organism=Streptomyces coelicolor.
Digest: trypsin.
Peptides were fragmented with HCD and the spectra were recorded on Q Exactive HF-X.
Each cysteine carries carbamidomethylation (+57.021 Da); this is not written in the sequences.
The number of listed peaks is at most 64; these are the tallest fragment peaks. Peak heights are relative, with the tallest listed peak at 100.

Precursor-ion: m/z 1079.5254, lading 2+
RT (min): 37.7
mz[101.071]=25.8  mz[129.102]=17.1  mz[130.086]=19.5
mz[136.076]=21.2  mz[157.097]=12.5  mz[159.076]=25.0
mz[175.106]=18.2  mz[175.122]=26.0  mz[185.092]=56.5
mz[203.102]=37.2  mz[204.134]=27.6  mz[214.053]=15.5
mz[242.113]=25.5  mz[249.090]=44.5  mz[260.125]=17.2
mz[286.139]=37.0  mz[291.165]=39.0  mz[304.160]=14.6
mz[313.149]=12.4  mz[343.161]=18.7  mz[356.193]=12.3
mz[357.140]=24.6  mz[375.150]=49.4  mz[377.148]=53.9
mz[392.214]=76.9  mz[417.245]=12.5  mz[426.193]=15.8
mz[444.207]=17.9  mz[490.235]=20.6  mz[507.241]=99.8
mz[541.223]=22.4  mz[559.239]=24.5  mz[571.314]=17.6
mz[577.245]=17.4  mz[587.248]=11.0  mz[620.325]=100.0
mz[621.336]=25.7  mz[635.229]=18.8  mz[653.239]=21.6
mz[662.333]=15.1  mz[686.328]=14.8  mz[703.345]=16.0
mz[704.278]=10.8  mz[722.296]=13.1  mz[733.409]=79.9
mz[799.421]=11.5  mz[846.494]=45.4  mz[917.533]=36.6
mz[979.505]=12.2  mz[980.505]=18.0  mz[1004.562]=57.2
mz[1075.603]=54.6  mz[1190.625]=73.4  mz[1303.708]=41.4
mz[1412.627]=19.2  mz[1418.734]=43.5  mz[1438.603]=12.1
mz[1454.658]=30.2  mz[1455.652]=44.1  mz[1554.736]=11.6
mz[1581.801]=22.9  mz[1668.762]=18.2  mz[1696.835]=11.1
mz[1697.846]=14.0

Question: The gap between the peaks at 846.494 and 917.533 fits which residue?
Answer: The gap amounts to 71.039; the matching residue is alanine (A) at residue mass 71.037.

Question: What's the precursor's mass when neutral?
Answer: 2157.036 Da, which is the difference m/z − 1.00728 multiplied by 2.

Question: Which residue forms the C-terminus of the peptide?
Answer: Lysine (K).

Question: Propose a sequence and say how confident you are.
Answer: TTTGTDYDLDASALLLDTSGK
Confidence: 99%

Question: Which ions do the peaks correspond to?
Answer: 620.325 = y6 | 507.241 = y5 | 733.409 = y7 | 392.214 = y4 | 1190.625 = y12 | 1004.562 = y10 | 185.092 = b2-H2O | 1075.603 = y11 | 375.150 = internal TGTD | 846.494 = y8 | 1418.734 = y14 | 1303.708 = y13 | 291.165 = y3 | 203.102 = b2 | 286.139 = b3-H2O | 917.533 = y9 | 204.134 = y2 | 242.113 = internal TTG-H2O | 159.076 = internal TG | 559.239 = b6-H2O | 1581.801 = y15 | 136.076 = immonium Y | 130.086 = y1-NH3 | 343.161 = b4-H2O | 175.106 = a2 | 444.207 = b5-H2O | 577.245 = b6 | 260.125 = internal TTG | 129.102 = y1-H2O | 1697.846 = y16 M+1 | 722.296 = b7-H2O | 1696.835 = y16